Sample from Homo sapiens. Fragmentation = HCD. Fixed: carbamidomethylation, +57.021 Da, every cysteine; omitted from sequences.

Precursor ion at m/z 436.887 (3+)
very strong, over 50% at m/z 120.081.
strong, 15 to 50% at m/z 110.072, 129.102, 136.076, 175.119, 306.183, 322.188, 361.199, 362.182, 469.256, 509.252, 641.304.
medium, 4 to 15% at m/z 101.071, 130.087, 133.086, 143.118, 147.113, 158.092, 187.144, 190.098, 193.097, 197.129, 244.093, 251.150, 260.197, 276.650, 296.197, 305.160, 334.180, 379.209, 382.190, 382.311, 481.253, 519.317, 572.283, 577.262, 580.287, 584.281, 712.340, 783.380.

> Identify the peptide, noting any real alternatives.
QIHFAAGDFFR
Confidence: 0.99

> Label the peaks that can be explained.
175.12 y1; 322.19 y2; 469.26 y3; 584.28 y4; 641.30 y5; 712.34 y6; 783.38 y7; 379.21 b3; 158.09 y1-NH3; 305.16 y2-NH3; 361.20 b3-H2O; 362.18 b3-NH3; 509.25 b4-NH3; 580.29 b5-NH3; 101.07 a1; 244.09 int. AGD; 251.15 int. IH; 110.07 imm(H); 120.08 imm(F)

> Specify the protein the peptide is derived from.
Probable bifunctional dTTP/UTP pyrophosphatase/methyltransferase protein (ASMTL, O95671), residues 502 to 512.